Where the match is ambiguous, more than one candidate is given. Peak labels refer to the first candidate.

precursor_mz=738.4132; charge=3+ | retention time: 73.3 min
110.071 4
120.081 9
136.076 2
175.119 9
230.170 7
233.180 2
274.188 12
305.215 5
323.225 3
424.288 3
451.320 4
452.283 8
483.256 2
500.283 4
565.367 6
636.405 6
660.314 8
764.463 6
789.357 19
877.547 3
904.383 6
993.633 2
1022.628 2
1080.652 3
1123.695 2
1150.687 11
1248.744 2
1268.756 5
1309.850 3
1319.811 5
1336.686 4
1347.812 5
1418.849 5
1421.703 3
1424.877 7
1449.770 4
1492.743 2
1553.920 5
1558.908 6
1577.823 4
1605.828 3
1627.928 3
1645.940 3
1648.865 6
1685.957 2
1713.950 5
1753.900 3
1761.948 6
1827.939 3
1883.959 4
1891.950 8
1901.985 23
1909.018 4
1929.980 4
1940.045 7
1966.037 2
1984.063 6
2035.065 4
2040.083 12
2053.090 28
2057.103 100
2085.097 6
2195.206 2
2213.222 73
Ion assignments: 2213.222 -> p | 789.357 -> y6 | 274.188 -> y2 | 175.119 -> y1 | 120.081 -> Imm-F | 660.314 -> y5 | 452.283 -> b1 | 1424.877 -> b7 | 1940.045 -> b11 | 1648.865 -> y11 | 565.367 -> b2 | 904.383 -> y7 | 764.463 -> b4 | 1761.948 -> y12 | 636.405 -> b3 | 1713.950 -> b9 | 305.215 -> tag ion | 1553.920 -> b8 | 500.283 -> y4 | 1336.686 -> y8 | 1577.823 -> y10 | 1449.770 -> y9 | 877.547 -> b5 | 1309.850 -> b6 | 424.288 -> a1 | 1685.957 -> a9 | 483.256 -> y4-NH3
Best hit: [TMTpro]-FLAQLK[TMTpro]DEC[Carbamidomethyl]PEVR - very strong, 99%
Mods: a TMTpro tag on the N-terminus, a TMTpro tag on K6 and carbamidomethylation on C9
Molecular formula: C86[13C]14H163N21[15N]4O28S
Calculated monoisotopic mass: 2212.2171 Da
Precursor mass error: +0.3 ppm
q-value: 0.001
Observed mass: 2212.218 Da
Specificity: one end was not made by the enzyme

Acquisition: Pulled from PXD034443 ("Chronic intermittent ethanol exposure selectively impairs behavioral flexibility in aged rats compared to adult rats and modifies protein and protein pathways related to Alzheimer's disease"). Source species: Rattus norvegicus. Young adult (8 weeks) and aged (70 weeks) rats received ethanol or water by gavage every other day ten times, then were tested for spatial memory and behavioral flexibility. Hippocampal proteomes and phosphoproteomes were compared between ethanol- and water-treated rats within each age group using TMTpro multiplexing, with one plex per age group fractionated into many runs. Conditions of this sample: material: hippocampus; time: young adult (8 weeks old at start); tmt mix: ethanol gavage and water gavage rats; fraction: 12. The proteins underwent trypsin digestion. Instrument of acquisition: Q Exactive HF.